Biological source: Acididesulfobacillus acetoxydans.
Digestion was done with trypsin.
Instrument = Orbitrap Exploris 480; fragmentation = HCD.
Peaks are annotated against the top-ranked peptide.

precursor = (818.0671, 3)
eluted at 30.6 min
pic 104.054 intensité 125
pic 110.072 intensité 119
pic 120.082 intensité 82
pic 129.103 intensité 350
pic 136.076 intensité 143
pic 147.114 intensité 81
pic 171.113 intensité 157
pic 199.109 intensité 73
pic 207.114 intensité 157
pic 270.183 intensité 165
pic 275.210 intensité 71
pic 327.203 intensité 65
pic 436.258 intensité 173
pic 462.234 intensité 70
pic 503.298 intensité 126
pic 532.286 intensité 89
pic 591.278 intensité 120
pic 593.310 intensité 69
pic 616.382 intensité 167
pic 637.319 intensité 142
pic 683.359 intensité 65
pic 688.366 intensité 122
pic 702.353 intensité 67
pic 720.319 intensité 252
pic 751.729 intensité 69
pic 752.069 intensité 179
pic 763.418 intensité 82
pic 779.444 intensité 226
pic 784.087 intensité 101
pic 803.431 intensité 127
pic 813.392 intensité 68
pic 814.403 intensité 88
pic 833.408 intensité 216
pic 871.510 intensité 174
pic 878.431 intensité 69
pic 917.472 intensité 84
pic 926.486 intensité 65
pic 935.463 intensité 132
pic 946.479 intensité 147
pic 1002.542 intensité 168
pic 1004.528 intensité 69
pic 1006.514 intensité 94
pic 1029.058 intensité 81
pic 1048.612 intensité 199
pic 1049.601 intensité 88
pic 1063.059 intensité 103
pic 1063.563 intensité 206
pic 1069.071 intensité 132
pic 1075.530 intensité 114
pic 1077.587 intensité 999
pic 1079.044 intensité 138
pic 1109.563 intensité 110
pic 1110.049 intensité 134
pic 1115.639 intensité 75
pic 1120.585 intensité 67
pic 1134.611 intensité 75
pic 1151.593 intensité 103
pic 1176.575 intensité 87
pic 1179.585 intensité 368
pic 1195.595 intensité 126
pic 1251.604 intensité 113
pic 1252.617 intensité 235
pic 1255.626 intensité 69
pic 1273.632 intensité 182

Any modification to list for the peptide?
No, nothing to report.

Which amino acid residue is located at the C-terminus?
Arginine [R].

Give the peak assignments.
b11+ 1179.585, y6+ 720.319, y7+ 833.408, y11+ 1273.632, a2+ 207.114, y8+ 946.479, Imm-Y 136.076, y11++ 637.319, b9+ 935.463, y5+ 591.278, y9+ 1075.530, y20++ 1109.563, a11+ 1151.593, y10+ 1176.575, Imm-F 120.082, y4+ 462.234, b8+ 878.431, b5+ 593.310, y11-H2O+ 1255.626

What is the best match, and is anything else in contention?
- AYTTRVGEGPFPTELLEETGER | fairly confident, 90%
Likely co-fragmented peptide: TAKFPVGVAMLPGNVRPGTPTGGGNLYIINTR (4+, m/z 817.95): y4+ 503.298, y5+ 616.382, y6+ 779.444, b9+ 871.510, b10+ 1002.542, b11+ 1115.639